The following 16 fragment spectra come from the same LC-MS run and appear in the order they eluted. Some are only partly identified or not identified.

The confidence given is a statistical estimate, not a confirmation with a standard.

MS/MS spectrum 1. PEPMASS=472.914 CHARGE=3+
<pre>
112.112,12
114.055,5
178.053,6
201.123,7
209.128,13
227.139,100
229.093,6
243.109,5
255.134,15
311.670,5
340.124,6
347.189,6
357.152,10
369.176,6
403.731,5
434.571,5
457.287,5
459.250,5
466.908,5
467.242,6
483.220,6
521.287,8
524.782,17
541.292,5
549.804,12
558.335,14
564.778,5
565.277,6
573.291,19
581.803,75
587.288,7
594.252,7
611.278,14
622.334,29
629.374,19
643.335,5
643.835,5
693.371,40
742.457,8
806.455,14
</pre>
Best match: [Delta:H(2)C(2)]-DLNNQLATAM[Oxidation]RK (prob. 85%) / none of these (prob. 15%)
Interpreted peaks: a1+ at 114.055, a2+ at 227.139, int(NN) at 229.093, int(NQ) at 243.109, b2+ at 255.134, y5++ at 311.670, y6++ at 347.189, int(NNQ) at 357.152, b3+ at 369.176, y7++ at 403.731, y4-CH4SO+ at 457.287, y8-NH3++ at 459.250, precursor-H2O+++ at 466.908, precursor-NH3+++ at 467.242, b4+ at 483.220, y4+ at 521.287, y9++ at 524.782, y10-CH4SO++ at 549.804, y5-CH4SO+ at 558.335, y10-NH3++ at 573.291, y10++ at 581.803, b5-NH3+ at 594.252, b5+ at 611.278, y5+ at 622.334, y6-CH4SO+ at 629.374, y6+ at 693.371, y7-CH4SO+ at 742.457, y7+ at 806.455

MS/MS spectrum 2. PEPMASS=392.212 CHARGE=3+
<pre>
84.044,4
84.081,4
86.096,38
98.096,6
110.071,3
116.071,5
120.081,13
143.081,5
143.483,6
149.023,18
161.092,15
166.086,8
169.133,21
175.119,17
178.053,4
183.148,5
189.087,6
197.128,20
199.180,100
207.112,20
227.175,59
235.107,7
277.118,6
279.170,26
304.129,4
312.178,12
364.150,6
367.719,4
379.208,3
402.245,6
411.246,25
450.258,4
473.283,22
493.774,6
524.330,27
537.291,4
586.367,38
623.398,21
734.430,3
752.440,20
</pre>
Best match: TSSFEVIVHR (prob. 99%)
Interpreted peaks: imm. E-H2O at 84.044, imm. L/I at 86.096, imm. H at 110.071, imm. F at 120.081, a2+ at 161.092, y1+ at 175.119, b2+ at 189.087, y2+ at 312.178, int(SFE) at 364.150, y6-H2O++ at 367.719, y3+ at 411.246, y7++ at 450.258, y8++ at 493.774, y4+ at 524.330, y9++ at 537.291, y5+ at 623.398, y6-H2O+ at 734.430, y6+ at 752.440

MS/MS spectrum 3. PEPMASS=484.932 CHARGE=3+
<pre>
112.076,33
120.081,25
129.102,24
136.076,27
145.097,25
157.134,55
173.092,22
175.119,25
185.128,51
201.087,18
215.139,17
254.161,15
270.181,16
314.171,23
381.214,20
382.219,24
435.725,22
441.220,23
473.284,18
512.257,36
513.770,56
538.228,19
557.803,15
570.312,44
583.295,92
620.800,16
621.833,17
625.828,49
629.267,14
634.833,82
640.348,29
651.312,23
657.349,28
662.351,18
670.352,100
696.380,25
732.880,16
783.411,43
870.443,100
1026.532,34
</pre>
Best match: IAELK[Formyl]SSIAAHER (prob. 90%)
Interpreted peaks: a2+ at 157.134, int(AE-CO) at 173.092, y1+ at 175.119, b2+ at 185.128, int(AE) at 201.087, int(LK[Formyl]) at 270.181, b3+ at 314.171, y8++ at 435.725, y3+ at 441.220, y4+ at 512.257, y9++ at 513.770, y10++ at 570.312, y5+ at 583.295, y11-H2O++ at 625.828, y11++ at 634.833, y12++ at 670.352, y6+ at 696.380, y7+ at 783.411, y8+ at 870.443, y9+ at 1026.532

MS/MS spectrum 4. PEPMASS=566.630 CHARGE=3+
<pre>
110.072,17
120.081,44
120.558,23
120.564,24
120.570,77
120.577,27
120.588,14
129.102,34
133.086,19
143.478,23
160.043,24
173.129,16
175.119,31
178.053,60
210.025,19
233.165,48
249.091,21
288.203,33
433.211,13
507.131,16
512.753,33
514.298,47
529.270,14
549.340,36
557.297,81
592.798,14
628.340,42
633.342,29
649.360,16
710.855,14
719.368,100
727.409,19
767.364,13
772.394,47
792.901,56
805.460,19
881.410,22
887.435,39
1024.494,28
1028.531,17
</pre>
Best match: LFD[Carbamidomethyl]KIHC[Carbamidomethyl]VNPEIR (prob. 85%) / LFDK[Carbamidomethyl]IHC[Carbamidomethyl]VNPEIR (prob. 5%)
Interpreted peaks (top candidate): imm. H at 110.072, imm. F at 120.081, y1+ at 175.119, a2+ at 233.165, y2+ at 288.203, b3+ at 433.211, y8++ at 512.753, y4+ at 514.298, b9++ at 592.798, y5+ at 628.340, y10++ at 633.342, y11-NH3++ at 710.855, y11++ at 719.368, y6+ at 727.409, y12++ at 792.901, y7+ at 887.435, y8+ at 1024.494

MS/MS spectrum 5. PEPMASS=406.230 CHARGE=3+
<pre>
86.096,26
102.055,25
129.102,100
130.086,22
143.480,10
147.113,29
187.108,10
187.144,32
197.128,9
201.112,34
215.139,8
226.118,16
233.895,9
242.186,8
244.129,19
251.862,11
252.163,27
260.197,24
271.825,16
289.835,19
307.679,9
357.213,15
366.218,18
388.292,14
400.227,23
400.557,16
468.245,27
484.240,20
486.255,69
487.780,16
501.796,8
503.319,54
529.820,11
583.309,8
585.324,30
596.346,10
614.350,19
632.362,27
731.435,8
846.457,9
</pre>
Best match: [Formyl]-TLKDVEDKIK (prob. 85%) / none of these (prob. 15%)
Interpreted peaks: imm. L/I at 86.096, a1+ at 102.055, y1-H2O+ at 129.102, y1-NH3+ at 130.086, y1+ at 147.113, a2+ at 215.139, y2-H2O+ at 242.186, int(KD) at 244.129, y4++ at 252.163, y2+ at 260.197, y5-H2O++ at 307.679, y6-H2O++ at 357.213, y6++ at 366.218, y3+ at 388.292, precursor-H2O+++ at 400.227, precursor-NH3+++ at 400.557, b4-H2O+ at 468.245, b4+ at 486.255, y8++ at 487.780, y4+ at 503.319, b5+ at 585.324, y5-H2O+ at 614.350, y5+ at 632.362, y6+ at 731.435, y7+ at 846.457

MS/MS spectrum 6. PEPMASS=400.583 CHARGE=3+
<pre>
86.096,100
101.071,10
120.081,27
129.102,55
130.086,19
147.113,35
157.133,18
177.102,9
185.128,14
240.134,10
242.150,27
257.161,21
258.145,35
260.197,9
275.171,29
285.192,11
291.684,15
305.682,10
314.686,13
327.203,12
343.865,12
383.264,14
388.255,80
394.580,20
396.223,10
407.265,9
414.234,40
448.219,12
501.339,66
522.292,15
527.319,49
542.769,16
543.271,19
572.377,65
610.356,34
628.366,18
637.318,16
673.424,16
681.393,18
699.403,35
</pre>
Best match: K[Formyl]KELTALLQK (prob. 55%) / KK[Formyl]ELTALLQK (prob. 30%) / none of these (prob. 15%)
Interpreted peaks (top candidate): imm. L/I at 86.096, imm. Q at 101.071, a1+ at 129.102, y1-NH3+ at 130.086, y1+ at 147.113, int(AL-CO) at 157.133, int(AL) at 185.128, int(LQ) at 242.150, y2-H2O+ at 257.161, y2-NH3+ at 258.145, y2+ at 275.171, b2+ at 285.192, b5-H2O++ at 305.682, b5++ at 314.686, y3+ at 388.255, precursor-H2O+++ at 394.580, b3-H2O+ at 396.223, b3+ at 414.234, y4+ at 501.339, b4+ at 527.319, y5+ at 572.377, b5-H2O+ at 610.356, b5+ at 628.366, y6+ at 673.424, b6-H2O+ at 681.393, b6+ at 699.403

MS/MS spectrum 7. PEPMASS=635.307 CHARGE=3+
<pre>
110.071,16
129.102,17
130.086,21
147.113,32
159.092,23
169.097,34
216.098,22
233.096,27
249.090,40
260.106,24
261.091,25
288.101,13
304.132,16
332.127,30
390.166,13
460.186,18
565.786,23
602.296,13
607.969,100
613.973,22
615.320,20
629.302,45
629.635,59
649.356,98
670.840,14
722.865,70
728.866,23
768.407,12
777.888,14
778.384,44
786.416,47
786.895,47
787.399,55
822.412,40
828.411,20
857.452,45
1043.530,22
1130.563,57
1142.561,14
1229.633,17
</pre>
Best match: MT[Formyl]AQSQVSWAHPEYIK (prob. 45%) / [Formyl]-MTAQSQVSWAHPEYIK (prob. 40%) / none of these (prob. 15%)
Interpreted peaks (top candidate): imm. H at 110.071, y1-H2O+ at 129.102, y1-NH3+ at 130.086, y1+ at 147.113, imm. W at 159.092, int(QS) at 216.098, a2+ at 233.096, b2+ at 261.091, a3+ at 304.132, b3+ at 332.127, int(PEY) at 390.166, b4+ at 460.186, y9++ at 565.786, y10++ at 615.320, precursor-H2O+++ at 629.302, precursor-NH3+++ at 629.635, y5+ at 649.356, y11-NH3++ at 670.840, y12++ at 722.865, y6-H2O+ at 768.407, y13-H2O++ at 777.888, y13-NH3++ at 778.384, y6+ at 786.416, y13++ at 786.895, y13++ M+1 at 787.399, y14++ at 822.412, y7+ at 857.452, y8+ at 1043.530, y9+ at 1130.563, y10+ at 1229.633

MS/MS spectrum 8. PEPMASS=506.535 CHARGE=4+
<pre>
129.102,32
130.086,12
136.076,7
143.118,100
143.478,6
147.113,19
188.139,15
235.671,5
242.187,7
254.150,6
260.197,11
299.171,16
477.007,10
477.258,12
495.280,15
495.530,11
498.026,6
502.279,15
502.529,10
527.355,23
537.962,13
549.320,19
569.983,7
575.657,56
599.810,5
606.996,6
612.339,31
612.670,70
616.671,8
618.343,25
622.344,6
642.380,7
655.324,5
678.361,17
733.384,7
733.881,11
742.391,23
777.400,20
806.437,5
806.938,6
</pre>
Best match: LQLK[Carboxymethyl]QEEIRADNGPIIK (prob. 30%) / none of these (prob. 70%)
Interpreted peaks: y1-H2O+ at 129.102, y1-NH3+ at 130.086, y1+ at 147.113, y4++ at 235.671, y2-H2O+ at 242.187, y2+ at 260.197, precursor-NH3++++ at 502.279, precursor-NH3++++ M+1 at 502.529, y5+ at 527.355, y13-NH3++ at 733.384, y13-NH3++ M+1 at 733.881, b13++ at 777.400

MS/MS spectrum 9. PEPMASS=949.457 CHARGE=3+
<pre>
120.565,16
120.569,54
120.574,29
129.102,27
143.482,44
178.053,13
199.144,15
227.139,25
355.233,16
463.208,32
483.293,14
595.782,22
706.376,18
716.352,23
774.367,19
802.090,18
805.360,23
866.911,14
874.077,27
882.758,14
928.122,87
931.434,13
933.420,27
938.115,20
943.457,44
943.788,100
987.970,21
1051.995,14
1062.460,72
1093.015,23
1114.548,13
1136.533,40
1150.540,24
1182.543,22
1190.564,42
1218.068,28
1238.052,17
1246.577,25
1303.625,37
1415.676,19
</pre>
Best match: [Delta:H(2)C(2)]-ISKQNM[Oxidation]QLEWDQLKEQENVC[Carbamidomethyl]QR (prob. 80%) / none of these (prob. 20%)
Interpreted peaks: a2+ at 199.144, b2+ at 227.139, b3+ at 355.233, y3+ at 463.208, b4+ at 483.293, y9++ at 595.782, y11++ at 716.352, y6+ at 805.360, y13++ at 866.911, y20+++ at 874.077, precursor-CH4SO+++ at 928.122, y14++ at 931.434, y7+ at 933.420, precursor-H2O+++ at 943.457, precursor-NH3+++ at 943.788, y15++ at 987.970, y16++ at 1051.995, y8+ at 1062.460, b9+ at 1114.548, y18-CH4SO++ at 1150.540, y18++ at 1182.543, y9+ at 1190.564, y19-NH3++ at 1238.052, y19++ at 1246.577, y10+ at 1303.625, b11+ at 1415.676

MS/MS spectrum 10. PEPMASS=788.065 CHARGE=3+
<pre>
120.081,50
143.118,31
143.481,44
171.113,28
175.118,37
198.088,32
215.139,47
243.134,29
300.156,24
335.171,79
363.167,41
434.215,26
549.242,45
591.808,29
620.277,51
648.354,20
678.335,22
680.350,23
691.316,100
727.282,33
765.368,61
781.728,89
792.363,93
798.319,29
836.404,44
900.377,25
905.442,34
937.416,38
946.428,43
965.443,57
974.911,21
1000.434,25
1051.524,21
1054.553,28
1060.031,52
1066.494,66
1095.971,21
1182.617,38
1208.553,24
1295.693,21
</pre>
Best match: ELDALNRELQLTEASSQKC[Carbamidomethyl]R via the M+1 peak (prob. 90%)
Interpreted peaks: y1+ at 175.118, a2+ at 215.139, b2+ at 243.134, int(LDA) at 300.156, b10++ at 591.808, b11++ at 648.354, y5+ at 678.335, y6+ at 765.368, precursor-H2O+++ at 781.728, y7+ at 836.404, y8+ at 965.443, y18-NH3++ at 1051.524, b9+ at 1054.553, y18++ at 1060.031, y9+ at 1066.494, b10+ at 1182.617, b11+ at 1295.693

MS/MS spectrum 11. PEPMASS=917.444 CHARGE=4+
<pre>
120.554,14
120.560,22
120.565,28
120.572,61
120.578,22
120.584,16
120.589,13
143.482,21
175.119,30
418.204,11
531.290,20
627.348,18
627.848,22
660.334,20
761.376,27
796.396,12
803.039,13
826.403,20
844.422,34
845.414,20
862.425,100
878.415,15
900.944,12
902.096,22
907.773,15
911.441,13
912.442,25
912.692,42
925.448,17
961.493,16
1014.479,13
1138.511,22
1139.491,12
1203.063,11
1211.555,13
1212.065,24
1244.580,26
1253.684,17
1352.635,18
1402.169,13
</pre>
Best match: VDELKGTLQTM[Oxidation]MAENIRDN[Deamidated]TELNAVTTELQDR via the M+1 peak (prob. 20%) / VDELKGTLQTM[Oxidation]MAEN[Deamidated]IRDNTELNAVTTELQDR via the M+1 peak (prob. 15%) / VDELKGTLQTM[Oxidation]MAENIRDNTELN[Deamidated]AVTTELQDR via the M+1 peak (prob. 15%) / VDELKGTLQTM[Oxidation]MAENIRDNTELNAVTTELQDR via the M+2 peak (prob. 15%) / none of these (prob. 35%)
Interpreted peaks (top candidate): y1+ at 175.119, y3+ at 418.204, y4+ at 531.290, y5+ at 660.334, y6+ at 761.376, b21+++ at 803.039, y7-H2O+ at 844.422, y7+ at 862.425, precursor-H2O++++ at 912.692, y8+ at 961.493

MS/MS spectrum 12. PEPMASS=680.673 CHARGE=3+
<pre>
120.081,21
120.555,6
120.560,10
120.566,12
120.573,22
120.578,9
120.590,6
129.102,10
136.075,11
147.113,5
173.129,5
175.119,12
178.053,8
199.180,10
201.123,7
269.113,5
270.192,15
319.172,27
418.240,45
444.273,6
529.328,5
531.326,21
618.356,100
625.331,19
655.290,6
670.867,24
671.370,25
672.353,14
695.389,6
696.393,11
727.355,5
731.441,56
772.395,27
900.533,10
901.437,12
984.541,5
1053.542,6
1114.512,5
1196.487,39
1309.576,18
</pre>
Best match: RIPEEFESC[Trioxidation]GLLSIVGSR (prob. 85%) / none of these (prob. 15%)
Interpreted peaks: imm. F at 120.081, int(LS-CO) at 173.129, y1+ at 175.119, int(LS) at 201.123, b2+ at 270.192, y3+ at 319.172, y4+ at 418.240, y5+ at 531.326, y6+ at 618.356, b5+ at 625.331, b11++ at 655.290, y7+ at 731.441, b6+ at 772.395, b7+ at 901.437, b10+ at 1196.487, b11+ at 1309.576

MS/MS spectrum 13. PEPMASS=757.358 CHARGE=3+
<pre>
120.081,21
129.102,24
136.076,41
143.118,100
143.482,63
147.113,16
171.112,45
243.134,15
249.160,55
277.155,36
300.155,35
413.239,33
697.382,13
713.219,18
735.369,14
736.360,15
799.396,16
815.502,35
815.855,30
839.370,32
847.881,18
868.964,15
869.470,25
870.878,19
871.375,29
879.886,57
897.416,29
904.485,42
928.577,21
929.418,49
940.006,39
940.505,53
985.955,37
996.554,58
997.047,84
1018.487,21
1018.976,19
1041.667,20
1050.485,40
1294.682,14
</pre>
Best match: AVELVQMDEDKLM[Dioxidation]EAM[Oxidation]IEK (prob. 25%) / AVELVQM[Dioxidation]DEDKLMEAM[Oxidation]IEK (prob. 15%) / none of these (prob. 60%)
Interpreted peaks (top candidate): y1-H2O+ at 129.102, a2+ at 143.118, y1+ at 147.113, b2+ at 171.112, b3+ at 300.155, b4+ at 413.239, y6+ at 736.360, y13++ at 815.855, y14-CH4SO++ at 847.881, y14-H2O++ at 870.878, y14-NH3++ at 871.375, y14++ at 879.886, y15-CH4SO++ at 897.416, y15++ at 929.418, y16++ at 985.955, y17-CH4SO++ at 1018.487, y17++ at 1050.485

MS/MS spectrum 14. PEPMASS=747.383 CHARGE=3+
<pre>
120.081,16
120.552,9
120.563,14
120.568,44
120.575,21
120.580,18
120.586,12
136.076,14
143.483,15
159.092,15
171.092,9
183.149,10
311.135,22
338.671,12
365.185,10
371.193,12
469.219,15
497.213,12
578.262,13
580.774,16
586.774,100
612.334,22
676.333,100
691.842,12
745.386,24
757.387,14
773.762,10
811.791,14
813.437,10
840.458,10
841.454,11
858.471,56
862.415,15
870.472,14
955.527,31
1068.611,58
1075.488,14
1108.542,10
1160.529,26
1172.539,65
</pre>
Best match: GLGFLQEIPIPSNWPVDAMK[Formyl] (prob. 20%) / GLGFLQEIPIPS[Formyl]NWPVDAMK (prob. 15%) / none of these (prob. 65%)
Interpreted peaks (top candidate): imm. F at 120.081, imm. W at 159.092, int(LQE) at 371.193, y10-NH3++ at 578.262, y10++ at 586.774, y12++ at 691.842, b7+ at 745.386, b8-H2O+ at 840.458, b8-H2O+ M+1 at 841.454, b8+ at 858.471, b9+ at 955.527, b10+ at 1068.611, y9+ at 1075.488, y10+ at 1172.539

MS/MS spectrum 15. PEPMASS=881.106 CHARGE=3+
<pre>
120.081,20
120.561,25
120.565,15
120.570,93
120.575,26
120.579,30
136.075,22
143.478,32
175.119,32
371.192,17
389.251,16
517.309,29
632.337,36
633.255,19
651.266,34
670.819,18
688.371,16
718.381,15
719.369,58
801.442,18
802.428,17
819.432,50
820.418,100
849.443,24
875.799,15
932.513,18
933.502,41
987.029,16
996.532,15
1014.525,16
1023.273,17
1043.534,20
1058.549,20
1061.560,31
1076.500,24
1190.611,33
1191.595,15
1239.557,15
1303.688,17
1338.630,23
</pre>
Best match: TDSLSM[Oxidation]PSIQYVLEQLTSN[Deamidated]QTLR (prob. 95%)
Interpreted peaks: imm. Y at 136.075, y1+ at 175.119, int(LEQ) at 371.192, y3+ at 389.251, y4+ at 517.309, y5+ at 632.337, b6-H2O+ at 633.255, b6+ at 651.266, int(PSIQYV) at 688.371, y6+ at 719.369, y7+ at 820.418, y8+ at 933.502, y17-H2O++ at 987.029, y9+ at 1061.560, b10+ at 1076.500, y10+ at 1190.611, b11+ at 1239.557, y11+ at 1303.688, b12+ at 1338.630

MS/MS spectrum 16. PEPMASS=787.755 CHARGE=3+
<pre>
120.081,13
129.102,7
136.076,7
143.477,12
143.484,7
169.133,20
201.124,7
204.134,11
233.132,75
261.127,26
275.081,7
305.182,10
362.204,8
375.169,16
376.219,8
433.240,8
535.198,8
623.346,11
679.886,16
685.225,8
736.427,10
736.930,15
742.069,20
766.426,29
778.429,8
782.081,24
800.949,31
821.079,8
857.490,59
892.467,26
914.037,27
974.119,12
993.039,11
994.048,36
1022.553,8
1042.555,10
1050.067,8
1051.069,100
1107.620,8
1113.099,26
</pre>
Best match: unidentified

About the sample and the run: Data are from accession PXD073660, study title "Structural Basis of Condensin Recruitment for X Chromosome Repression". Sample: Caenorhabditis elegans. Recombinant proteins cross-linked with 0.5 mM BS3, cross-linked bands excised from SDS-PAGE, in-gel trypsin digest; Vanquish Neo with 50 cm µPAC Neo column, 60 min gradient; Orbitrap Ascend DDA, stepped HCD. Experimental condition: treatment: BS3 cross-linking; dose: 0.5 mM BS3; extract: in-gel trypsin digest of cross-linked bands. Enzyme used for proteolysis: trypsin. MS/MS acquired on Orbitrap Ascend.